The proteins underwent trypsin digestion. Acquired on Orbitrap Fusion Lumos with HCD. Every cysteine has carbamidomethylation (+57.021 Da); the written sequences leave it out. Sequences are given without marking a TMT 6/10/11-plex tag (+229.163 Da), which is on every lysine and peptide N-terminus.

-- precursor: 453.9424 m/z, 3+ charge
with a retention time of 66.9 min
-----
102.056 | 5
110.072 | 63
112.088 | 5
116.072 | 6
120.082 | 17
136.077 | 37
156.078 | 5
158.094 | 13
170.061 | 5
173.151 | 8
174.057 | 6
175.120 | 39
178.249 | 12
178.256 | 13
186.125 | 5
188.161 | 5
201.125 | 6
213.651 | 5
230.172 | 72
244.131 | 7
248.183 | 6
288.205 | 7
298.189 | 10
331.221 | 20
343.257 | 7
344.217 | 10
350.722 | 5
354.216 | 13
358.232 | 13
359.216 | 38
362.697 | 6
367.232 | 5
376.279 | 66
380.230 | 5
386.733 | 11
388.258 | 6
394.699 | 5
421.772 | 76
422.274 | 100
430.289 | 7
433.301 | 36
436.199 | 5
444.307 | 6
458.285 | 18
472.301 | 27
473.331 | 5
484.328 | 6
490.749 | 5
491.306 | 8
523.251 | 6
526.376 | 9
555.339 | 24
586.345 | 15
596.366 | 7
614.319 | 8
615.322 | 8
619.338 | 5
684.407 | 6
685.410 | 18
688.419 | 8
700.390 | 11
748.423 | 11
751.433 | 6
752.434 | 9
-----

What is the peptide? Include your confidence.
1. EINNNLGK | very high, 98%

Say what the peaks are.
376.279 is y1, 433.301 is y2, 359.216 is b1, 472.301 is b2, 586.345 is b3, 700.390 is b4, 331.221 is a1, 444.307 is a2, 102.056 is imm. E, 230.172 is cleaved tag

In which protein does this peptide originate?
Asp23/Gls24 family envelope stress response protein (Dhaf_3838, B8FS66), residues 4 to 11.

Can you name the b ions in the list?
b1, b2, b3 and b4.

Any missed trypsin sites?
No.